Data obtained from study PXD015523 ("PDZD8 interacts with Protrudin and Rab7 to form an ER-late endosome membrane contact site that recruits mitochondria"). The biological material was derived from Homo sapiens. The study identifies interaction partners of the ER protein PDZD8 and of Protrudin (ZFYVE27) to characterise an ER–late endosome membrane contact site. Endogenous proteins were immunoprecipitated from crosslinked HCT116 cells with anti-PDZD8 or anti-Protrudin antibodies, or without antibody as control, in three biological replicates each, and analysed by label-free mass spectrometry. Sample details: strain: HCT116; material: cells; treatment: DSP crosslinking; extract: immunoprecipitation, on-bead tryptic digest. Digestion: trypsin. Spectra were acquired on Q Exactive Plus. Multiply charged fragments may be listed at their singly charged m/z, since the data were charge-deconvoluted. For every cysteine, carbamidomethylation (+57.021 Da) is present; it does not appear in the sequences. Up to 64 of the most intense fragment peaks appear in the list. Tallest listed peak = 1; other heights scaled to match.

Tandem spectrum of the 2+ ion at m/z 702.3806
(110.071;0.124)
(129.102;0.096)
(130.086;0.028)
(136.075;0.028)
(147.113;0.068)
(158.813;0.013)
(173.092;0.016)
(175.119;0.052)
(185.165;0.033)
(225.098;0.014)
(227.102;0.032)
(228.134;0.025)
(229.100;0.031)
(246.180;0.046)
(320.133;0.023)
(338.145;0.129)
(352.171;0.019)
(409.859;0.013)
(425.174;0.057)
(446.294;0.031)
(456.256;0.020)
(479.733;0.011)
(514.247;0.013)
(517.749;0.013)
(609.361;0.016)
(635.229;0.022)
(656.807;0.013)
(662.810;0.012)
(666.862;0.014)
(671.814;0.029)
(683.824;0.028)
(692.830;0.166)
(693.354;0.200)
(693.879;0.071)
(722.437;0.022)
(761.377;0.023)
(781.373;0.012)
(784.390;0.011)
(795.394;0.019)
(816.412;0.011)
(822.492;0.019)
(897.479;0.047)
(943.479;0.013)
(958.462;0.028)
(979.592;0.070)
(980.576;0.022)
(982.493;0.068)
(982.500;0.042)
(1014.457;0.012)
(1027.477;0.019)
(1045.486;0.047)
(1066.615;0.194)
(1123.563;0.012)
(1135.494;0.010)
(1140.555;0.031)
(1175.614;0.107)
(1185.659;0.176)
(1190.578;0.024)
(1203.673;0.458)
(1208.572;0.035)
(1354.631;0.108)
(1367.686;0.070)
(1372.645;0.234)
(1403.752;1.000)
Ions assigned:
imm H: 110.071
y1-H2O: 129.102
y1-NH3: 130.086
imm Y: 136.075
y1: 147.113
a2: 173.092
y2: 246.180
b3-H2O: 320.133
b3: 338.145
b4: 425.174
y4: 446.294
b9^2: 479.733
b10-H2O^2: 514.247
y5: 609.361
y12^2: 666.862
precursor-NH3^2: 693.879
y6: 722.437
b8: 795.394
b9: 958.462
y9: 979.592
b10-H2O: 1027.477
b10: 1045.486
y10: 1066.615
b11-H2O: 1140.555
y11-H2O: 1185.659
y11: 1203.673
precursor: 1403.752
Candidates, best first:
#1 AEHSGTVLYSLVK	99%
Formula: C63H102N16O20 | Precursor error: +0.7 ppm | Bond coverage: 10 of 12 | Protein's organism: Homo sapiens | Measured neutral mass: 1402.747 Da